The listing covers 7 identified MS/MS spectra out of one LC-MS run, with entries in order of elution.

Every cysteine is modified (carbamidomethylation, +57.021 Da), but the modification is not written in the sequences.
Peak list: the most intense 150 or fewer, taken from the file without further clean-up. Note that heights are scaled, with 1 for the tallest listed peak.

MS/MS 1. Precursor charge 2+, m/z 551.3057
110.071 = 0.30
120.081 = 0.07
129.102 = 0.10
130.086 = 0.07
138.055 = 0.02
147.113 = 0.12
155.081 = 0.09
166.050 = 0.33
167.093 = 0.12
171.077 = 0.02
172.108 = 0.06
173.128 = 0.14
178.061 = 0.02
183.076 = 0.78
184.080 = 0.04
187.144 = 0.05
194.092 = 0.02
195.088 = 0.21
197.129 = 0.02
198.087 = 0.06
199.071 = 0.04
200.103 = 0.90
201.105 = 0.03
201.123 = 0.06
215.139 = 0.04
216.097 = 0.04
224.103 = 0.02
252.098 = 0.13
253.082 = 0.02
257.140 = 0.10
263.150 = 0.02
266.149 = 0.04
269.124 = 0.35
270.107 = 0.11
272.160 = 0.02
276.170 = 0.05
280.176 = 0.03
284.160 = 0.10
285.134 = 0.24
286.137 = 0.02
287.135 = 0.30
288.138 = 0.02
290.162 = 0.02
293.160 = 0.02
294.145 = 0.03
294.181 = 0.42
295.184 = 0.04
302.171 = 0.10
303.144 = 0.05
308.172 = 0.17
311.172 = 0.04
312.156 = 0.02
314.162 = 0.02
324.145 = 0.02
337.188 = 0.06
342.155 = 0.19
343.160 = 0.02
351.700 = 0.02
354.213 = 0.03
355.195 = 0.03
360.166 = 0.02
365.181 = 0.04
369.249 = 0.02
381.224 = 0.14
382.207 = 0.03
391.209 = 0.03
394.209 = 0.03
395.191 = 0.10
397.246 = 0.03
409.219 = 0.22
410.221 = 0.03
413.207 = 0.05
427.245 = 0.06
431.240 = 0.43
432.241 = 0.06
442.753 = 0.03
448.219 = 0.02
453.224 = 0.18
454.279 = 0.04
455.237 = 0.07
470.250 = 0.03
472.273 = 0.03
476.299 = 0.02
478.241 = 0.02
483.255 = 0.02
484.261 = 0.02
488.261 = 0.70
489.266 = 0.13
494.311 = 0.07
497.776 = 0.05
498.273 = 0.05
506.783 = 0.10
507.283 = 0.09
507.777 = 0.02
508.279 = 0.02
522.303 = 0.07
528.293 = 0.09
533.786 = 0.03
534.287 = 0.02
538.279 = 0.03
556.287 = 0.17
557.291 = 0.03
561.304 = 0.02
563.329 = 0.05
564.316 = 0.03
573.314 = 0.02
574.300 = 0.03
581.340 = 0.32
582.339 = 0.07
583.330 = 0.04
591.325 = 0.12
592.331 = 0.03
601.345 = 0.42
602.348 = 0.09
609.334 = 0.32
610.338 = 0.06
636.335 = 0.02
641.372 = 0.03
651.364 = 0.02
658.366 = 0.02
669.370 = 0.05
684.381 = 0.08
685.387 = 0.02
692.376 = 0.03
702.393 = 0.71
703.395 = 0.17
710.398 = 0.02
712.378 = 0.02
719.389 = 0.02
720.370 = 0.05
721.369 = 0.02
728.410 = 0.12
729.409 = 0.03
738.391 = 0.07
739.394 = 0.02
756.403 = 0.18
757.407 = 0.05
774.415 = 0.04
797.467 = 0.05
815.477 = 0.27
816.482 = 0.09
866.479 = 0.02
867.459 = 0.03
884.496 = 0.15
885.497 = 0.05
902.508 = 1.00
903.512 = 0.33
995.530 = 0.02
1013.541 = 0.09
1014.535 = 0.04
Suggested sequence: AQSLTLGHFK [99%]
Annotated peaks: 902.51 y8 | 200.10 b2 | 183.08 b2-NH3 | 702.39 y6 | 488.26 y4 | 431.24 y3 | 294.18 y2 | 601.35 y5 | 269.12 b3-H2O | 903.51 y8 iso1 | 287.14 b3 | 110.07 immonium H | 815.48 y7 | 285.13 int HF | 409.22 int TLGH | 195.09 int GH | 342.16 int GHF | 703.40 y6 iso1 | 308.17 int LGH | 884.50 y8-H2O | 173.13 int SL-CO | 489.27 y4 iso1 | 147.11 y1 | 167.09 int GH-CO | 270.11 b3-NH3 | 284.16 int SLT-H2O | 506.78 y9-H2O^2+ | 302.17 int SLT | 129.10 y1-H2O | 257.14 int HF-CO | 1013.54 y9-NH3 | 507.28 y9-H2O^2+ iso1 | 602.35 y5 iso1 | 816.48 y7 iso1 | 684.38 y6-H2O | 130.09 y1-NH3 | 455.24 int LGHF | 120.08 immonium F | 172.11 a2 | 201.12 int SL | 432.24 y3 iso1 | 198.09 int QS-H2O | 276.17 y2-H2O | 187.14 int LT-CO | 797.47 y7-H2O | 885.50 y8-H2O iso1 | 216.10 int QS | 295.18 y2 iso1 | 184.08 b2-NH3 iso1 | 215.14 int LT | 1014.54 y9-NH3 iso1 | 442.75 y8-H2O^2+ | 201.11 b2 iso1 | 470.25 y4-H2O | 382.21 b4-H2O | 410.22 int TLGH iso1 | 286.14 int HF iso1 | 685.39 y6-H2O iso1 | 343.16 int GHF iso1 | 197.13 int LT-H2O | 288.14 b3 iso1 | 351.70 y6^2+ | 272.16 int TLG | 483.26 b5-H2O

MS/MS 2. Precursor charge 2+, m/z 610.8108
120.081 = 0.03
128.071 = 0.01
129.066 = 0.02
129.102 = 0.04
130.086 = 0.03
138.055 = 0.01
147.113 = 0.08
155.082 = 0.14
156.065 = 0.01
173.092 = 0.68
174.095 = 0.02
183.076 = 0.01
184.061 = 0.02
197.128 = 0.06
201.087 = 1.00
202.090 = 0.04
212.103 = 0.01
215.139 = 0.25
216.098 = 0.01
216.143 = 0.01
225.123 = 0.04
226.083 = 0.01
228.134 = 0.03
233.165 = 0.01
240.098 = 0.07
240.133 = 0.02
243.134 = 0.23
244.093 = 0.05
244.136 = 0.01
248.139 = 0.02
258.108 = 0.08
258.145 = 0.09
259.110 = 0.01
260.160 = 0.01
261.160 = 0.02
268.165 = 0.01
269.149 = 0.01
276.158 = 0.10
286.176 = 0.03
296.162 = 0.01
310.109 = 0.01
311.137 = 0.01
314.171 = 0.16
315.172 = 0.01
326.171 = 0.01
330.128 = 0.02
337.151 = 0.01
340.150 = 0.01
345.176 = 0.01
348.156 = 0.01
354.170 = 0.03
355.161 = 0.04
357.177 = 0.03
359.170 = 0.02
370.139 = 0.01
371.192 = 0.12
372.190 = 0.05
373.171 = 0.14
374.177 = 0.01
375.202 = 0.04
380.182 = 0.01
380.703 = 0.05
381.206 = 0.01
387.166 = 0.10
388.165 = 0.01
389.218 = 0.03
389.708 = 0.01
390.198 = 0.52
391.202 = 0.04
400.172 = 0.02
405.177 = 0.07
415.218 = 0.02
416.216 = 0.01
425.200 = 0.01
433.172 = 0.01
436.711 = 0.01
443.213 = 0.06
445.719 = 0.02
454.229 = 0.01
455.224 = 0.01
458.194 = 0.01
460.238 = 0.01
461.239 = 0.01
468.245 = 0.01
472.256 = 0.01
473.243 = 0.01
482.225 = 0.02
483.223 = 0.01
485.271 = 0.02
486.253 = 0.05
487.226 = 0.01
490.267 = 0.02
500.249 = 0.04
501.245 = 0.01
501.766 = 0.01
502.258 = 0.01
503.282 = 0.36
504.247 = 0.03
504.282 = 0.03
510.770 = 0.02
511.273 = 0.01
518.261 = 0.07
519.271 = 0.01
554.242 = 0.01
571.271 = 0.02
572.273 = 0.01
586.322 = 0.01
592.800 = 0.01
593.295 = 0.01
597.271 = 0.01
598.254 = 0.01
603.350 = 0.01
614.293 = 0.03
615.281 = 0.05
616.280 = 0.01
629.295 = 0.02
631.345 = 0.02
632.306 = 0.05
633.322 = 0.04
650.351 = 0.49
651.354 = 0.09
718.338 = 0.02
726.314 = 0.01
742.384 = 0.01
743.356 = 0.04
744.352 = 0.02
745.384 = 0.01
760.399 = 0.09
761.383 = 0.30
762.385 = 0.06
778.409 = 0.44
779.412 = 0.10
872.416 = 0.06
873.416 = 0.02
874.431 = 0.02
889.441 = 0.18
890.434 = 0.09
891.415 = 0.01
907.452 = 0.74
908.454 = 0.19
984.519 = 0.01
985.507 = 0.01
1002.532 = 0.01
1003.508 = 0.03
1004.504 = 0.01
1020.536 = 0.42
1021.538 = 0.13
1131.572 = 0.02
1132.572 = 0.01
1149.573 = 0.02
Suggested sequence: AEIEQFLNEK [99%]
Annotated peaks: 201.09 b2 | 907.45 y7 | 173.09 a2 | 390.20 y3 | 650.35 y5 | 778.41 y6 | 1020.54 y8 | 503.28 y4 | 761.38 y6-NH3 | 215.14 int EI-CO | 243.13 int EI | 908.45 y7 iso1 | 889.44 y7-H2O | 314.17 b3 | 373.17 y3-NH3 | 1021.54 y8 iso1 | 371.19 int IEQ | 387.17 int EQF-H2O | 779.41 y6 iso1 | 276.16 y2 | 760.40 y6-H2O | 258.15 y2-H2O | 651.35 y5 iso1 | 147.11 y1 | 258.11 int EQ | 405.18 int EQF | 518.26 int IEQF | 240.10 int EQ-H2O | 762.39 y6-NH3 iso1 | 443.21 b4 | 372.19 y3-H2O | 486.25 y4-NH3 | 244.09 int NE | 380.70 y6-H2O^2+ | 129.10 y1-H2O | 375.20 int FLN | 391.20 y3 iso1 | 202.09 b2 iso1 | 633.32 y5-NH3 | 225.12 int EI-H2O | 1003.51 y8-NH3 | 286.18 a3 | 389.22 int QFL | 120.08 immonium F | 130.09 y1-NH3 | 504.28 y4 iso1 | 504.25 int FLNE | 357.18 int LNE | 228.13 int LN | 261.16 int FL | 510.77 y8^2+ | 718.34 b6 | 1131.57 y9-H2O | 174.10 a2 iso1 | 415.22 a4 | 571.27 b5 | 445.72 y7-NH3^2+ | 485.27 y4-H2O | 1149.57 y9 | 233.17 int FL-CO | 216.10 int NE-CO | 389.71 y6^2+ | 425.20 b4-H2O | 244.14 int EI iso1 | 296.16 b3-H2O | 226.08 int NE-H2O | 315.17 b3 iso1 | 216.14 int EI-CO iso1 | 1002.53 y8-H2O | 454.23 y7^2+ | 502.26 y8-NH3^2+ | 374.18 y3-NH3 iso1 | 381.21 y6-H2O^2+ iso1 | 572.27 b5 iso1 | 501.77 y8-H2O^2+ | 1132.57 y9-H2O iso1 | 554.24 b5-NH3 | 183.08 b2-H2O | 259.11 int EQ iso1 | 1004.50 y8-NH3 iso1 | 511.27 y8^2+ iso1

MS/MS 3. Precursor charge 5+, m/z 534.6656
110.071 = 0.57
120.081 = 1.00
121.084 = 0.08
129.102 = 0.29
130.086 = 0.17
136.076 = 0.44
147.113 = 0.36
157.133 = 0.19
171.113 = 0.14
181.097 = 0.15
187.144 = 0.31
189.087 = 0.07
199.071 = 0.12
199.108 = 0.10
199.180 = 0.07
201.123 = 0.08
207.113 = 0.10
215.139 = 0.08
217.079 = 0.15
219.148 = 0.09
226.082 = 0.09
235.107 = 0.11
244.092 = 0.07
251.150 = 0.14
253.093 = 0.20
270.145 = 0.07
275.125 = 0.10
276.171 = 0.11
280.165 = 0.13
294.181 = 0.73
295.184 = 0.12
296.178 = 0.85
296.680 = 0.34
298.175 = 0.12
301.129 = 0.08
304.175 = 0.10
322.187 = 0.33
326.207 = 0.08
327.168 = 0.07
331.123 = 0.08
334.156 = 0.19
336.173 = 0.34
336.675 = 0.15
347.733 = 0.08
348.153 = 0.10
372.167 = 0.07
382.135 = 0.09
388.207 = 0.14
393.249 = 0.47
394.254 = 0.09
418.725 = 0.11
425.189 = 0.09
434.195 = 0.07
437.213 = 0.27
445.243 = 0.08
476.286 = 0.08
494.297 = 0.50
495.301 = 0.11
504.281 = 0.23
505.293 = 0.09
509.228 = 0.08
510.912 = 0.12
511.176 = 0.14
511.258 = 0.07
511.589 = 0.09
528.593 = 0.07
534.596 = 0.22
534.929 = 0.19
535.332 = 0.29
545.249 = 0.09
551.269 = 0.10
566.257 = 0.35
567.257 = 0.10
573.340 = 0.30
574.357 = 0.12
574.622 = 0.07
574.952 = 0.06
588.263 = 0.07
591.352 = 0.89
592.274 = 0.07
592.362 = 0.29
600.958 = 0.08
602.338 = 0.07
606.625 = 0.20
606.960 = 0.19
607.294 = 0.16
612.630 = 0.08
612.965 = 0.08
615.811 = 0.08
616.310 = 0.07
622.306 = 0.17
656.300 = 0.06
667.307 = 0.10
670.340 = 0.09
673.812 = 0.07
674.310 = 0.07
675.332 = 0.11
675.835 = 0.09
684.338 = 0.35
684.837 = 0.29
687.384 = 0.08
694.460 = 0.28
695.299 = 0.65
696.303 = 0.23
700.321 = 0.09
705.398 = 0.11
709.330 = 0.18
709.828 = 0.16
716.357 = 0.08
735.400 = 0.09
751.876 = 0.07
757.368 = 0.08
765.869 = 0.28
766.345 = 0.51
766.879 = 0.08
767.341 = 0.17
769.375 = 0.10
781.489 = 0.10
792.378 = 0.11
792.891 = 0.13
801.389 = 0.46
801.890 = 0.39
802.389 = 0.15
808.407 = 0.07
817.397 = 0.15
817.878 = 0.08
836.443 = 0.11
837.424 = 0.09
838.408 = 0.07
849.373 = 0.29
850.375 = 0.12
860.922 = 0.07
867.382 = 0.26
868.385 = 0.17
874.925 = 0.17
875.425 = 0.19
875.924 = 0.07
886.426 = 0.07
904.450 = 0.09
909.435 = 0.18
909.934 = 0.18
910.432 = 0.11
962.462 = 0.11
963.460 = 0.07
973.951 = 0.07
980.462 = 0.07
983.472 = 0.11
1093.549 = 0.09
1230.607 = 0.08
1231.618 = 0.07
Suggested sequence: ALHDEEATIIHHYAFSENPTVFK [99%]
Annotated peaks: 120.08 immonium F | 591.35 y5 | 296.18 y5^2+ | 294.18 y2 | 695.30 b6 | 110.07 immonium H | 494.30 y4 | 393.25 y3 | 801.39 b14^2+ | 136.08 immonium Y | 801.89 b14^2+ iso1 | 147.11 y1 | 566.26 b5 | 684.34 b12^2+ | 296.68 y5^2+ iso1 | 322.19 b3 | 187.14 int TI-CO | 573.34 y5-H2O | 849.37 b8-H2O | 684.84 b12^2+ iso1 | 129.10 y1-H2O | 765.87 b13^2+ | 437.21 b4 | 867.38 b8 | 696.30 b6 iso1 | 253.09 int HD | 157.13 a2 | 875.43 b15^2+ iso1 | 909.44 b16-H2O^2+ | 909.93 b16-H2O^2+ iso1 | 874.93 b15^2+ | 130.09 y1-NH3 | 868.39 b8 iso1 | 802.39 b14^2+ iso2 | 181.10 int PT-H2O | 388.21 int IHH | 171.11 int PT-CO | 511.18 int HDEE | 251.15 int LH | 280.17 int PTV-H2O | 298.18 int PTV | 510.91 b13^3+ | 295.18 y2 iso1 | 850.38 b8-H2O iso1 | 495.30 y4 iso1 | 675.33 b12-H2O^2+ | 705.40 y6 | 235.11 int YA | 792.38 b14-H2O^2+ | 910.43 b16-H2O^2+ iso2 | 962.46 b9-H2O | 276.17 y2-H2O | 275.13 int HH | 348.15 b6^2+ | 551.27 int IHHY | 199.11 int PT | 304.18 b3-H2O | 667.31 a6 | 207.11 int YA-CO | 567.26 b5 iso1 | 425.19 b8-H2O^2+ | 382.14 int HDE | 394.25 y3 iso1 | 226.08 int EN-H2O | 1093.55 b10 | 675.84 b12-H2O^2+ iso1 | 615.81 b11^2+ | 215.14 int TI | 201.12 int TV | 476.29 y4-H2O | 121.08 immonium F iso1 | 331.12 int SEN | 301.13 int HY | 509.23 int HHYA | 612.63 b16^3+ | 1230.61 b11 | 445.24 int PTVF | 687.38 y6-H2O | 612.97 b16^3+ iso1 | 980.46 b9 | 973.95 b17-H2O^2+ | 963.46 b9-H2O iso1 | 244.09 int EN | 372.17 int HYA | 616.31 b11^2+ iso1 | 1231.62 b11 iso1 | 434.20 b8^2+ | 875.92 b15^2+ iso2

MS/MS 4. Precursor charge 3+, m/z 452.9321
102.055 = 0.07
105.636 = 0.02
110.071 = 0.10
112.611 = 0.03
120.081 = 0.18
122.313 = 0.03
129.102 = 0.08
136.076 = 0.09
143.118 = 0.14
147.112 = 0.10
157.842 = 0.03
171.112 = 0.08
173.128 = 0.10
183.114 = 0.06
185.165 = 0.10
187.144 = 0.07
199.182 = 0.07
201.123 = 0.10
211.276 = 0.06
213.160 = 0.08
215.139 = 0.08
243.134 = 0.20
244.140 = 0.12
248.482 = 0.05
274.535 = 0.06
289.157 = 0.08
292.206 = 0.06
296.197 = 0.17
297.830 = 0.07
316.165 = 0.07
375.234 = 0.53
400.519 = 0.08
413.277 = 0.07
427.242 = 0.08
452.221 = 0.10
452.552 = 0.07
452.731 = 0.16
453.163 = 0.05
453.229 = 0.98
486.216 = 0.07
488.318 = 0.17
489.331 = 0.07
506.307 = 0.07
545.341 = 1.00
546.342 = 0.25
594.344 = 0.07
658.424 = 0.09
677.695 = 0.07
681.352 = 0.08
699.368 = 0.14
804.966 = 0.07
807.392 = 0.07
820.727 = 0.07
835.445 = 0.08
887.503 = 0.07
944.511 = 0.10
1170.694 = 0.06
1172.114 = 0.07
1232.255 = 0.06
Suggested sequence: VTIVGDNLGLLSR [99%]
Annotated peaks: 545.34 y5 | 375.23 y3 | 546.34 y5 iso1 | 488.32 y4 | 296.20 b3-H2O | 699.37 b7 | 143.12 int LG-CO | 244.14 y2-H2O | 173.13 a2 | 185.17 int IV-CO | 201.12 b2 | 944.51 y9 | 658.42 y6 | 215.14 int TI | 171.11 int LG | 213.16 int IV | 681.35 b7-H2O | 413.28 b4 | 187.14 int TI-CO | 887.50 y8 | 183.11 b2-H2O

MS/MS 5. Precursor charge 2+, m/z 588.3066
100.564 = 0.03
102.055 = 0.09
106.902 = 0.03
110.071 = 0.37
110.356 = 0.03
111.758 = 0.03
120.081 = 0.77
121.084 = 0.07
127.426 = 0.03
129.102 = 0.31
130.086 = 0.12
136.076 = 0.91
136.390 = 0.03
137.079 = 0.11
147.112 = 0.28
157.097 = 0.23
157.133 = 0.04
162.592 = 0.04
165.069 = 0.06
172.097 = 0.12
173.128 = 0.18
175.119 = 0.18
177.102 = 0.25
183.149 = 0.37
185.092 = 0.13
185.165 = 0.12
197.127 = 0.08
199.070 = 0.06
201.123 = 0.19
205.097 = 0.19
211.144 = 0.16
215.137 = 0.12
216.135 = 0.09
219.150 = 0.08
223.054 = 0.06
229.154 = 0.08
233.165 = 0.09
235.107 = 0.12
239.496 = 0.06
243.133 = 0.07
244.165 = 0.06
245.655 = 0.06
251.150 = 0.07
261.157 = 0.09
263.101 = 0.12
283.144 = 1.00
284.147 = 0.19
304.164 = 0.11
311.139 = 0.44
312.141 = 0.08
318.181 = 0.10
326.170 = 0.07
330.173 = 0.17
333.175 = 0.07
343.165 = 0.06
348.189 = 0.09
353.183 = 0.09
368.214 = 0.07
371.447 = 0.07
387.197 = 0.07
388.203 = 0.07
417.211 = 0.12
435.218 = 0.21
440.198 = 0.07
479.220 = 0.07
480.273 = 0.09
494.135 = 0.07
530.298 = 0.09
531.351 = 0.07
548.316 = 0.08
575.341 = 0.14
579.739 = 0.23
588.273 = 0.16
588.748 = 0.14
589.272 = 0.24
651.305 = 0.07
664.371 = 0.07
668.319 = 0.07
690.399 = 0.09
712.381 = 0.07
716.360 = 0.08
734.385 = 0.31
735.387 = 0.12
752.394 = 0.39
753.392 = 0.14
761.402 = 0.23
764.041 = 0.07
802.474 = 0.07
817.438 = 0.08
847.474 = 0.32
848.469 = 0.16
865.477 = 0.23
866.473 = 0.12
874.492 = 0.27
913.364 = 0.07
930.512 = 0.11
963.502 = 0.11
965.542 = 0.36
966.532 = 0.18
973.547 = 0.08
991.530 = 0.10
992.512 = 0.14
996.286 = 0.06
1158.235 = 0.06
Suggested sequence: YFLGFLSNSK [99%]
Annotated peaks: 283.14 a2 | 136.08 immonium Y | 120.08 immonium F | 311.14 b2 | 752.39 y7 | 847.47 y8-H2O | 129.10 y1-H2O | 734.39 y7-H2O | 147.11 y1 | 865.48 y8 | 435.22 y4 | 284.15 a2 iso1 | 330.17 y3-H2O | 753.39 y7 iso1 | 866.47 y8 iso1 | 130.09 y1-NH3 | 735.39 y7-H2O iso1 | 417.21 y4-H2O | 137.08 immonium Y iso1 | 318.18 int FLG | 216.14 y2-H2O | 348.19 y3 | 530.30 y5-H2O | 312.14 b2 iso1 | 121.08 immonium F iso1

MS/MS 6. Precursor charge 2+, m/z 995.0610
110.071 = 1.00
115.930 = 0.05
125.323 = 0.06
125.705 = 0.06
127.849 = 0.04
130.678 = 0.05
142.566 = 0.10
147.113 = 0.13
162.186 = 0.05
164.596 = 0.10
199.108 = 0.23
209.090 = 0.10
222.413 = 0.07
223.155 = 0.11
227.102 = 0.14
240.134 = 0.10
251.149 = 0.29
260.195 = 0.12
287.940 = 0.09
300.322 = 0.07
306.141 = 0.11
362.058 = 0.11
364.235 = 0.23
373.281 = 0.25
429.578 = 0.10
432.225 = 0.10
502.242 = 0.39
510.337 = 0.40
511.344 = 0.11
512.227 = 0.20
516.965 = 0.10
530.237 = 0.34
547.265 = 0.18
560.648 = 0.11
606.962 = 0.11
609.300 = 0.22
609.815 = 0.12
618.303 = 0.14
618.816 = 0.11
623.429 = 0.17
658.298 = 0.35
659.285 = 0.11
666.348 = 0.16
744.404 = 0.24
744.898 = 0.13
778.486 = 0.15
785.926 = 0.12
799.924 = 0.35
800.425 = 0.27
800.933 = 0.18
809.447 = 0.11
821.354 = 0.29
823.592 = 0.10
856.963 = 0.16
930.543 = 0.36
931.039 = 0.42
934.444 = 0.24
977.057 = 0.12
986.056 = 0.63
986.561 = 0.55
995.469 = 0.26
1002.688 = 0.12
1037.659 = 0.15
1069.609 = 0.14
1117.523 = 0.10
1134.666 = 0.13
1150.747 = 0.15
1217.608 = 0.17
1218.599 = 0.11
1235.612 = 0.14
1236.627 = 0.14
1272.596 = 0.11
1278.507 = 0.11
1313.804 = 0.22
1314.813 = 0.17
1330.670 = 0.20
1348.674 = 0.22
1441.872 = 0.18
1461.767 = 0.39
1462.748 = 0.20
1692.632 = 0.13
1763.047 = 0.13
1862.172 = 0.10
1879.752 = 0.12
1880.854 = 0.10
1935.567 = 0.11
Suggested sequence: EPPSHQYLSLTLLHLLK [99%]
Annotated peaks: 110.07 immonium H | 986.06 precursor-H2O^2+ | 986.56 precursor-H2O^2+ iso1 | 931.04 y16^2+ iso1 | 510.34 y4 | 1461.77 b13-H2O | 930.54 y16^2+ | 658.30 b6-H2O | 799.92 b14-H2O^2+ | 530.24 b5-H2O | 821.35 b7-H2O | 251.15 int LH | 800.43 b14-H2O^2+ iso1 | 373.28 y3 | 934.44 b8-H2O | 364.24 int LLH | 199.11 a2 | 1348.67 b12-H2O | 1313.80 y11 | 1462.75 b13-NH3 | 1441.87 y12 | 800.93 b14-H2O^2+ iso2 | 623.43 y5 | 1314.81 y11 iso1 | 856.96 b15-NH3^2+ | 1037.66 y9 | 1150.75 y10 | 618.30 b11-H2O^2+ | 227.10 b2 | 1235.61 b11-H2O | 147.11 y1 | 1763.05 y15 | 260.20 y2 | 511.34 y4 iso1 | 659.29 b6-NH3 | 223.16 int LH-CO | 306.14 b3-H2O | 209.09 b2-H2O

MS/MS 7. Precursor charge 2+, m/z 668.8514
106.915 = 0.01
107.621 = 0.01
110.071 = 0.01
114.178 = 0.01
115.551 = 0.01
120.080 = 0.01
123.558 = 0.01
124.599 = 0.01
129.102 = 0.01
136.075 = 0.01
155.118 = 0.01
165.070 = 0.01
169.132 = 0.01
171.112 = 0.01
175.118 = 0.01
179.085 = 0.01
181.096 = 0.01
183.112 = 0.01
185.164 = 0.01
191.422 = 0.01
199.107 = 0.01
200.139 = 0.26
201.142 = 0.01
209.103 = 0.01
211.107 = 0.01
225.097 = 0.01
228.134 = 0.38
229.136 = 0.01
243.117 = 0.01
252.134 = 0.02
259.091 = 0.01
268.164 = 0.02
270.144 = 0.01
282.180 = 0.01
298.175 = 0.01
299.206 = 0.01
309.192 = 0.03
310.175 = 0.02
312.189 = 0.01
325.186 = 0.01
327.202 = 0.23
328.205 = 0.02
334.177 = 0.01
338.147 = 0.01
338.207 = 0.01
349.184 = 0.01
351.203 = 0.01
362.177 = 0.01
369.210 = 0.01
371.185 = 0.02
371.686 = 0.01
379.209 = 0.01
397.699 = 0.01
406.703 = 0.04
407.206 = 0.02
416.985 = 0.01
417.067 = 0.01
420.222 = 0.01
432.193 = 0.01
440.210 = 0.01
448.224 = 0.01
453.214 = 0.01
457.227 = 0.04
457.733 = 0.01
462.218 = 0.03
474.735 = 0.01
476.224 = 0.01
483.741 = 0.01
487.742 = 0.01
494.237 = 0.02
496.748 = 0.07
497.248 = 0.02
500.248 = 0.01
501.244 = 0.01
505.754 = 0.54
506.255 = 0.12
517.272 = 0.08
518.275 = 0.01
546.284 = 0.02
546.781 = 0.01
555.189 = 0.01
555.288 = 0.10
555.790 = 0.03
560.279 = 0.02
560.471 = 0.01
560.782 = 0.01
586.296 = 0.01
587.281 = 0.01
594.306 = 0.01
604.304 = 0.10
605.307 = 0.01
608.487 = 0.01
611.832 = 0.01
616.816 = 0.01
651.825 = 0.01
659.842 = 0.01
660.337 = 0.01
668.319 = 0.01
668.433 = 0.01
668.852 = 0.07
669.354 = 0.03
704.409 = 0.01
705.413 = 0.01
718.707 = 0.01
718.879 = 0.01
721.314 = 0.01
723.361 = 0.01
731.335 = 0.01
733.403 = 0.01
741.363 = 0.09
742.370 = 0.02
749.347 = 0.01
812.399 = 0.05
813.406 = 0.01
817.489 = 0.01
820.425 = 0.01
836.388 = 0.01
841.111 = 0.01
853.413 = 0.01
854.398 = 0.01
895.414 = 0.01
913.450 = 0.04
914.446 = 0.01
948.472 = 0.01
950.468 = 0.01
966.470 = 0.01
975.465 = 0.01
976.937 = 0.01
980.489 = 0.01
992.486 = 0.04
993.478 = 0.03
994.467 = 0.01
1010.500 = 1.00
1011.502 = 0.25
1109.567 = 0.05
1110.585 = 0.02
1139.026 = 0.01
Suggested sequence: NLVPTAHSPASSR [99%]
Annotated peaks: 1010.50 y10 | 505.75 y10^2+ | 228.13 b2 | 200.14 a2 | 1011.50 y10 iso1 | 327.20 b3 | 506.26 y10^2+ iso1 | 555.29 y11^2+ | 604.30 y6 | 741.36 y7 | 517.27 y5 | 668.85 precursor^2+ | 496.75 y10-H2O^2+ | 1109.57 y11 | 812.40 y8 | 992.49 y10-H2O | 913.45 y9 | 406.70 y8^2+ | 457.23 y9^2+ | 669.35 precursor^2+ iso1 | 555.79 y11^2+ iso1 | 309.19 b3-H2O | 407.21 int PTAH | 371.19 y7^2+ | 310.18 b3-NH3 | 494.24 int PTAHS | 328.21 b3 iso1 | 497.25 y10-H2O^2+ iso1 | 742.37 y7 iso1 | 252.13 int PTA-H2O | 546.28 y11-H2O^2+ | 229.14 b2 iso1 | 448.22 y9-H2O^2+ | 270.14 int PTA | 201.14 a2 iso1 | 660.34 precursor-NH3^2+ | 362.18 y7-H2O^2+ | 199.11 int PT | 914.45 y9 iso1 | 813.41 y8 iso1 | 110.07 immonium H | 605.31 y6 iso1 | 299.21 a3 | 397.70 y8-H2O^2+ | 211.11 b2-NH3 | 518.28 y5 iso1 | 171.11 int PT-CO | 733.40 b7 | 175.12 y1 | 457.73 y9^2+ iso1 | 181.10 int PT-H2O | 586.30 y6-H2O | 546.78 y11-H2O^2+ iso1 | 659.84 precursor-H2O^2+ | 349.18 y3 | 225.10 int HS | 587.28 y6-NH3 | 611.83 y12^2+ | 420.22 y4 | 298.18 int VPT | 209.10 int AH | 371.69 y7^2+ iso1 | 820.43 b8 | 500.25 y5-NH3 | 369.21 int VPTA

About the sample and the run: Experimental condition: run type: standard. Which fragmentation method? HCD. Sample: chemically synthesised peptides.